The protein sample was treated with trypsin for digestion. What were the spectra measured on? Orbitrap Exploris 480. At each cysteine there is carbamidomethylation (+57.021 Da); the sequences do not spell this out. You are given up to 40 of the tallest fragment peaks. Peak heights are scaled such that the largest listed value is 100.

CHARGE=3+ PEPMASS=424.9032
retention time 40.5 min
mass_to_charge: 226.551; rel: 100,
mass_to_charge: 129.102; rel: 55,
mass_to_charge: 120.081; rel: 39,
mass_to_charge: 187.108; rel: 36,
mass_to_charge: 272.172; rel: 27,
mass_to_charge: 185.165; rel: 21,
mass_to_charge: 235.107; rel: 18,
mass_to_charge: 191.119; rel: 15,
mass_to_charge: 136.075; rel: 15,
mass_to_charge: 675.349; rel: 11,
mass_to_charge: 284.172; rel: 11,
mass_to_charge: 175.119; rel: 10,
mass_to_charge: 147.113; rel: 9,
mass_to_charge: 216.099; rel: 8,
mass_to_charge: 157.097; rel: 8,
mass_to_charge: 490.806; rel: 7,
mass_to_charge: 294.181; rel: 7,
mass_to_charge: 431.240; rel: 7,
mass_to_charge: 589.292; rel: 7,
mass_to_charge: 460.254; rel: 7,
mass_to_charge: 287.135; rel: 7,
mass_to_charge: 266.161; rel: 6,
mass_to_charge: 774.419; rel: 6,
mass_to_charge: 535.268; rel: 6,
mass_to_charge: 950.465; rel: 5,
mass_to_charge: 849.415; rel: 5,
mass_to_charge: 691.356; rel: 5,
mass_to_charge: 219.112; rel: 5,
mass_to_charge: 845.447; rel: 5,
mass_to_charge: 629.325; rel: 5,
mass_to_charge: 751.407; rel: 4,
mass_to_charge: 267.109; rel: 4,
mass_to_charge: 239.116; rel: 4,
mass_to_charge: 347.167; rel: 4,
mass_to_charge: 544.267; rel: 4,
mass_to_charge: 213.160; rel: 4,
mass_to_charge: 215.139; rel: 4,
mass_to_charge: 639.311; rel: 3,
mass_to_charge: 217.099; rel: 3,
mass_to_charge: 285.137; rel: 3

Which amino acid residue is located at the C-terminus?
Lysine, written K.

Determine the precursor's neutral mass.
1271.688 Da, where the mass equals 3 times (m/z − 1.00728).

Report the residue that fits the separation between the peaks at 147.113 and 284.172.
That is a gap of 137.059, so it matches histidine (H) (residue mass 137.059).

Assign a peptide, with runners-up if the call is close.
VITNAVDYLHK
Match confidence: 99%

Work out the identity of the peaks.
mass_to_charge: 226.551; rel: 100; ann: ?,
mass_to_charge: 129.102; rel: 55; ann: y1-H2O,
mass_to_charge: 120.081; rel: 39; ann: ?,
mass_to_charge: 187.108; rel: 36; ann: ?,
mass_to_charge: 272.172; rel: 27; ann: ?,
mass_to_charge: 185.165; rel: 21; ann: a2,
mass_to_charge: 235.107; rel: 18; ann: ?,
mass_to_charge: 191.119; rel: 15; ann: ?,
mass_to_charge: 136.075; rel: 15; ann: imm Y,
mass_to_charge: 675.349; rel: 11; ann: y5,
mass_to_charge: 284.172; rel: 11; ann: y2,
mass_to_charge: 175.119; rel: 10; ann: ?,
mass_to_charge: 147.113; rel: 9; ann: y1,
mass_to_charge: 216.099; rel: 8; ann: ?,
mass_to_charge: 157.097; rel: 8; ann: ?,
mass_to_charge: 490.806; rel: 7; ann: ?,
mass_to_charge: 294.181; rel: 7; ann: ?,
mass_to_charge: 431.240; rel: 7; ann: ?,
mass_to_charge: 589.292; rel: 7; ann: ?,
mass_to_charge: 460.254; rel: 7; ann: ?,
mass_to_charge: 287.135; rel: 7; ann: ?,
mass_to_charge: 266.161; rel: 6; ann: y2-H2O,
mass_to_charge: 774.419; rel: 6; ann: y6,
mass_to_charge: 535.268; rel: 6; ann: ?,
mass_to_charge: 950.465; rel: 5; ann: ?,
mass_to_charge: 849.415; rel: 5; ann: ?,
mass_to_charge: 691.356; rel: 5; ann: ?,
mass_to_charge: 219.112; rel: 5; ann: ?,
mass_to_charge: 845.447; rel: 5; ann: y7,
mass_to_charge: 629.325; rel: 5; ann: ?,
mass_to_charge: 751.407; rel: 4; ann: ?,
mass_to_charge: 267.109; rel: 4; ann: ?,
mass_to_charge: 239.116; rel: 4; ann: ?,
mass_to_charge: 347.167; rel: 4; ann: ?,
mass_to_charge: 544.267; rel: 4; ann: ?,
mass_to_charge: 213.160; rel: 4; ann: b2,
mass_to_charge: 215.139; rel: 4; ann: ?,
mass_to_charge: 639.311; rel: 3; ann: ?,
mass_to_charge: 217.099; rel: 3; ann: ?,
mass_to_charge: 285.137; rel: 3; ann: ?

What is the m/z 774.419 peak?
The ion y6 accounts for m/z 774.419: the last 6 residues (VDYLHK), charge 1+.

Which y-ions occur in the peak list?
y1, y2, y5, y6 and y7.

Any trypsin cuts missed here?
No, none.

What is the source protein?
Terpene cyclase/mutase family member (FOMPIDRAFT_1023482, S8FHP1, Fomitopsis schrenkii), residues 561 to 571.